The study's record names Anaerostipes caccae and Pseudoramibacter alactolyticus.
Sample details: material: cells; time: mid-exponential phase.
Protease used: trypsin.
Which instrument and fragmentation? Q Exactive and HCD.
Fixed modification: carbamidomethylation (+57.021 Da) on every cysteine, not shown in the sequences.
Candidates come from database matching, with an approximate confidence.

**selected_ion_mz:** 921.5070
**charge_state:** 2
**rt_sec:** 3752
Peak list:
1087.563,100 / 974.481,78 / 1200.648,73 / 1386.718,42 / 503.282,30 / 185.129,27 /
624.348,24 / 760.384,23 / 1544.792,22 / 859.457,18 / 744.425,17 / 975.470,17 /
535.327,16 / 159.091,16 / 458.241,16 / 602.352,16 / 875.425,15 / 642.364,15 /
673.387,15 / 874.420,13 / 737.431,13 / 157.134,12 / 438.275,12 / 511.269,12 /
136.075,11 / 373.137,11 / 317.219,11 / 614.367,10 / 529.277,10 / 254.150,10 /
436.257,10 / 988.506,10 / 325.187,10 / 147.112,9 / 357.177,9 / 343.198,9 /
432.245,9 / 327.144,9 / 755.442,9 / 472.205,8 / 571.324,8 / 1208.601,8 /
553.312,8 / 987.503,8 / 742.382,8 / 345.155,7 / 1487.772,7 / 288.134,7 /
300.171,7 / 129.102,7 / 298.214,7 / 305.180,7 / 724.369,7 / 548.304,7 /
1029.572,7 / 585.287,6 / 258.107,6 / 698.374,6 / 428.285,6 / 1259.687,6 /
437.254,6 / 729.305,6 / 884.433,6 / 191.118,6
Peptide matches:
* LALGTWLIDDAAVADAVK, 99%
Modified residues: none; Matched intensity: 71%; Cleavages seen: 15 of 17; Source protein: Oxidoreductase, aldo/keto reductase family protein (HMP0721_2386, E6MK50); Taxon: Pseudoramibacter alactolyticus; Measured neutral mass: 1840.999 Da; Residues the ladder does not order: L1-A2, A16-V17
Marked peaks: 129.102: y1-H2O | 147.112: y1 | 157.134: a2 | 159.091: imm. W | 185.129: b2 | 258.107: int(DAA) | 288.134: int(TW) | 298.214: b3 | 300.171: int(WL) | 317.219: y3 | 327.144: int(GTW-H2O) | 343.198: int(ALGT) | 345.155: int(GTW) | 357.177: int(DAAV) | 373.137: int(DDAA) | 432.245: y4 | 438.275: b5-H2O | 458.241: int(LGTW) | 503.282: y5 | 602.352: y6 | 614.367: a6 | 624.348: b6-H2O | 642.364: b6 | 673.387: y7 | 737.431: b7-H2O | 744.425: y8 | 755.442: b7 | 859.457: y9 | 974.481: y10 | 1087.563: y11 | 1200.648: y12 | 1386.718: y13 | 1487.772: y14 | 1544.792: y15